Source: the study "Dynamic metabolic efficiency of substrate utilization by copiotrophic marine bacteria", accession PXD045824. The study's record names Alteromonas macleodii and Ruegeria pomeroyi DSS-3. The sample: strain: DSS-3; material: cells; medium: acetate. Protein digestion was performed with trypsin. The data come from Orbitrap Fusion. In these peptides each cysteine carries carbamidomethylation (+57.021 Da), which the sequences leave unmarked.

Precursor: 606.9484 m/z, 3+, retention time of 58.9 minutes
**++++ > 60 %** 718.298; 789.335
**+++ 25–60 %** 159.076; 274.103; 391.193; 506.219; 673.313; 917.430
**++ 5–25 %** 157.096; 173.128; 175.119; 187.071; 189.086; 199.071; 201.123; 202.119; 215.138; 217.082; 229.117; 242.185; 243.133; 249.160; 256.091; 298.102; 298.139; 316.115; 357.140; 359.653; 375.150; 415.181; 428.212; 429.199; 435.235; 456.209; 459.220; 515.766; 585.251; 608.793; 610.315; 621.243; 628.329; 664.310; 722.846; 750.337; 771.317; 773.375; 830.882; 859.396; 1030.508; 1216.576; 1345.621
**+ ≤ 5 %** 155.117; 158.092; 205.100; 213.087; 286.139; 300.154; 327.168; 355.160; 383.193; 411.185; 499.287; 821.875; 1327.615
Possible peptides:
1) TGDTVEGEIKAPDDSER (0.99)
PTMs: none
Chemical formula: C73H119N21O33
Theoretical neutral mass: 1817.8279 Da
Precursor mass error: -2.5 ppm
Share of listed intensity explained: 80%
Bond coverage: 13 of 16
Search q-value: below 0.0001
From protein: Transcription termination factor Rho (rho, Q5LLM8)
Position in protein: 98-114
Organism: Ruegeria pomeroyi
Precursor neutral mass: 1817.823 Da
Fragment matches: {"y1-NH3": 158.092, "b2": 159.076, "internal TV-CO": 173.128, "y1": 175.119, "internal EG": 187.071, "internal DT-CO": 189.086, "internal DT-H2O": 199.071, "internal TV": 201.123, "internal PD": 213.087, "internal EI-CO": 215.138, "internal DT": 217.082, "internal VE": 229.117, "internal IK": 242.185, "internal EI": 243.133, "b3-H2O": 256.091, "b3": 274.103, "internal VEG": 286.139, "internal EGE-H2O": 298.102, "internal GEI": 300.154, "internal EGE": 316.115, "b4-H2O": 357.140, "y6++": 359.653, "b4": 375.150, "y3": 391.193, "internal VEGE": 415.181, "internal EGEI": 429.199, "b5-H2O": 456.209, "y8++": 459.220, "y4": 506.219, "b6-H2O": 585.251, "y11++": 608.793, "y5": 621.243, "y12-H2O++": 664.310, "y12++": 673.313, "y6": 718.298, "y13++": 722.846, "b8-H2O": 771.317, "y14++": 773.375, "y15-H2O++": 821.875, "y15++": 830.882, "y16++": 859.396, "y8": 917.430, "b10": 1030.508, "y11": 1216.576, "y12-H2O": 1327.615, "y12": 1345.621}